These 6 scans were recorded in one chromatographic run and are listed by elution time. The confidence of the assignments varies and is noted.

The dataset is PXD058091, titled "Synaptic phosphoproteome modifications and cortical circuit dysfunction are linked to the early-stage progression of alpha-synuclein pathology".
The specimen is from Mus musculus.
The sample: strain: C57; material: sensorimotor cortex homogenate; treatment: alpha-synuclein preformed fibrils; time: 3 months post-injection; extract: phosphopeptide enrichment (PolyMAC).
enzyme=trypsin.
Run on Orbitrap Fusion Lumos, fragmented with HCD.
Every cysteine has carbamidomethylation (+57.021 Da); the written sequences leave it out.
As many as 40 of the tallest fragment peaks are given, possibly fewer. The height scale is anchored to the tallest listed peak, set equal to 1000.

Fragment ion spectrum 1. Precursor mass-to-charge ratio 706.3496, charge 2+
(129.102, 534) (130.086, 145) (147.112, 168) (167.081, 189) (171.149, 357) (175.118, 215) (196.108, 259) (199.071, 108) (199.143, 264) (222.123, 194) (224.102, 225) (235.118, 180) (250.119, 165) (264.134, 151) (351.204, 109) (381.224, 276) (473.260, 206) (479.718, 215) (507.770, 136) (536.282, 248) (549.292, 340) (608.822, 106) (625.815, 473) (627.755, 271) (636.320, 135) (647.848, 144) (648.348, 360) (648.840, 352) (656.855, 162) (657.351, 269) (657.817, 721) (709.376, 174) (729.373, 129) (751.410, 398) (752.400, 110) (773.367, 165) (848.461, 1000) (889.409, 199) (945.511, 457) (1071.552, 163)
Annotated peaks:
ion	m/z
y1-H2O	129.102
y1-NH3	130.086
y1	147.112
a2	171.149
b2	199.143
y3	381.224
y9++	473.260
y10-H3PO4++	507.770
y5-NH3	536.282
y7	751.410
y8	848.461
y9	945.511
Candidate: VVTS[Phospho]PPPTTAPHK
Probability: 98%
Other possibilities: none in contention
Modifications: phosphorylation on S4

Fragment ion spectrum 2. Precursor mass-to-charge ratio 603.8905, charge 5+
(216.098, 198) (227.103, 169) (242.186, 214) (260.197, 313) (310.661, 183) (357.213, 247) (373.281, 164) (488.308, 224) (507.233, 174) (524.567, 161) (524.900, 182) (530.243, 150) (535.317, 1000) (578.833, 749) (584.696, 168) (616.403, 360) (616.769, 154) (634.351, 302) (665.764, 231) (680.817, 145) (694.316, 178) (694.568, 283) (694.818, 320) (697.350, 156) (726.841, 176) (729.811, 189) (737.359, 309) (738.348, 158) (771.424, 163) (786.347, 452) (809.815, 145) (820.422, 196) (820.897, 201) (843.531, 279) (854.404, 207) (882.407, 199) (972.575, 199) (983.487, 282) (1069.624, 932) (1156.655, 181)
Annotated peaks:
ion	m/z
internal QS	216.098
internal PE	227.103
b2	242.186
y2	260.197
b6-H3PO4++	310.661
b3	357.213
y3	373.281
y4	488.308
b14+++	524.567
b14+++ iso1	524.900
y9++	535.317
y10++	578.833
y5	616.403
y11-NH3++	634.351
internal PENIKD	697.350
b14-H3PO4++	737.359
b14++	786.347
y7	843.531
y8	972.575
y9	1069.624
y10	1156.655
Candidate: IKN[Deamidated]GHS[Phospho]PERPTASDCQSPENIKDILK
Probability: 90%
Other possibilities: none in contention
Modifications: deamidation on N3 and phosphorylation on S6

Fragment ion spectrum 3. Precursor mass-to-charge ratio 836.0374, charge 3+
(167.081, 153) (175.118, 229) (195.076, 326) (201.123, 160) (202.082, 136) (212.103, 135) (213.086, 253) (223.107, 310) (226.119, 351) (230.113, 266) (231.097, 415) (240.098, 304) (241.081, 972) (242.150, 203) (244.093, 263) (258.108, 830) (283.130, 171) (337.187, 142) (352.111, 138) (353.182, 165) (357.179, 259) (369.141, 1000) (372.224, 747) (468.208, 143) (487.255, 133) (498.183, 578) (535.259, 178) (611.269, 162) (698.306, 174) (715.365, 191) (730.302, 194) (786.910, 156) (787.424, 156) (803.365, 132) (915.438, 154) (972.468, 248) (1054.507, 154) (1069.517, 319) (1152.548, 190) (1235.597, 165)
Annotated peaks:
ion	m/z
b2-H2O	212.103
b2-NH3	213.086
internal PGA	226.119
b2	230.113
internal GAE-H2O	240.098
internal GAE	258.108
internal GAEV	357.179
y3	372.224
y4	487.255
y10++	535.259
y6	715.365
b6	730.302
p-H3PO4+++	803.365
y8	915.438
y9	972.468
y10	1069.517
y11-H3PO4	1152.548
Candidate: TQDQQEYYVTT[Phospho]PGAEVEDPQK
Probability: 55%
Other possibilities: TQDQQEYY[Phospho]VTTPGAEVEDPQK, 15%; TQDQQEYYVT[Phospho]TPGAEVEDPQK, 10%; TQDQQEY[Phospho]YVTTPGAEVEDPQK, 5%
Localization is not certain.

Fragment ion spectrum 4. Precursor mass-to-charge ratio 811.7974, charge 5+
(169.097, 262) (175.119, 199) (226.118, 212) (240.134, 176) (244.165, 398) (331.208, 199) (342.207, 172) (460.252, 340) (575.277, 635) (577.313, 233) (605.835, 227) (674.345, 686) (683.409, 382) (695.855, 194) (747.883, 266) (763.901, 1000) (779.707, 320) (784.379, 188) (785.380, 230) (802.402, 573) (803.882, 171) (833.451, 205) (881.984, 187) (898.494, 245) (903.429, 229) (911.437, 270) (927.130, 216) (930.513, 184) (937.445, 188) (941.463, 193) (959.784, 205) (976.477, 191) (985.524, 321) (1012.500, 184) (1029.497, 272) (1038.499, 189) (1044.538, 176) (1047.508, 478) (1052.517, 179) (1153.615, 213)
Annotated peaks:
ion	m/z
y1	175.119
internal PAG	226.118
y3	331.208
y4	460.252
y5	575.277
y6	674.345
y7-NH3	785.380
y7	802.402
b11-H3PO4	911.437
b20++	1012.500
y10-H2O	1029.497
y10	1047.508
Candidate: GGT[Phospho]PAGSTRGSPTRPNPPVRNLHQSGFSLSGTQVDEGVR via the M+1 peak
Probability: 25%
Other possibilities: GGTPAGSTRGS[Phospho]PTRPNPPVRNLHQSGFSLSGTQVDEGVR via the M+1 peak, 20%; GGTPAGS[Phospho]TRGSPTRPNPPVRNLHQSGFSLSGTQVDEGVR via the M+1 peak, 10%; something unlisted, 45%
Localization is not certain.

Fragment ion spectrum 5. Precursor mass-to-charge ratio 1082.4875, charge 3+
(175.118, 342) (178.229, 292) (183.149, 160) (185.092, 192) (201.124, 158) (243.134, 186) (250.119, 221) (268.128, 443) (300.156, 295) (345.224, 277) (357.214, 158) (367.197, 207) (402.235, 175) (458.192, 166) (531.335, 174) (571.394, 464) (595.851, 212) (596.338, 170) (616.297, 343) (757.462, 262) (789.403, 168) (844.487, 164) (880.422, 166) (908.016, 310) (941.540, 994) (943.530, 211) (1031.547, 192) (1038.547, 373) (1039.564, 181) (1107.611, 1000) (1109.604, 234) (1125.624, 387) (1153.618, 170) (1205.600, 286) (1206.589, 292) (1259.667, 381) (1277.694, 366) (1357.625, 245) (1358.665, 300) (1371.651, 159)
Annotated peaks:
ion	m/z
y1	175.118
internal ADL	300.156
y3	345.224
y5	571.394
y7	757.462
y8	844.487
y17-H3PO4++	880.422
y9	941.540
y11-H3PO4	1107.611
y11	1205.600
Candidate: DTSSNDINGGVEPTPSTVS[Phospho]TPS[Phospho]PSADLLGLR via the M+1 peak
Probability: 15%
Other possibilities: DTSSNDINGGVEPTPSTVST[Phospho]PS[Phospho]PSADLLGLR via the M+1 peak, 10%; DTSSNDINGGVEPTPST[Phospho]VSTPS[Phospho]PSADLLGLR via the M+1 peak, 5%; DTSS[Phospho]NDINGGVEPTPSTVSTPS[Phospho]PSADLLGLR via the M+1 peak, 5%; something unlisted, 65%
Localization is not certain.

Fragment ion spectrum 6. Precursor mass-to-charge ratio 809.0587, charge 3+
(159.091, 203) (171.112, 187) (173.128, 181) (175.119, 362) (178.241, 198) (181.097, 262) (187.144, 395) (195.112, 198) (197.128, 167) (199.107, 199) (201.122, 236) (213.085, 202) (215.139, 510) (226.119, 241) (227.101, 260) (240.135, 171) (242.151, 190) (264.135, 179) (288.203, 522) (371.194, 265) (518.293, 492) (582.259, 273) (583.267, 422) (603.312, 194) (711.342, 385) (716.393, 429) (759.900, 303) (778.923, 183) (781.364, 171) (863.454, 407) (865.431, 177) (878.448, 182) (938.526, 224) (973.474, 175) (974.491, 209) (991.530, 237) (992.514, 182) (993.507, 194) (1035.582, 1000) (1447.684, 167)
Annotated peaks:
ion	m/z
y1	175.119
a2	215.139
y2	288.203
internal ELQ	371.194
y5	603.312
y6	716.393
b13++	781.364
y7	863.454
y8-NH3	974.491
y8	991.530
b9-H3PO4	992.514
Candidate: ELTKNPET[Phospho]PTELQFIEADLR via the M+1 peak
Probability: 60%
Other possibilities: ELTKNPETPT[Phospho]ELQFIEADLR via the M+1 peak, 15%; ELT[Phospho]KNPETPTELQFIEADLR via the M+1 peak, 10%; something unlisted, 15%
Localization is not certain.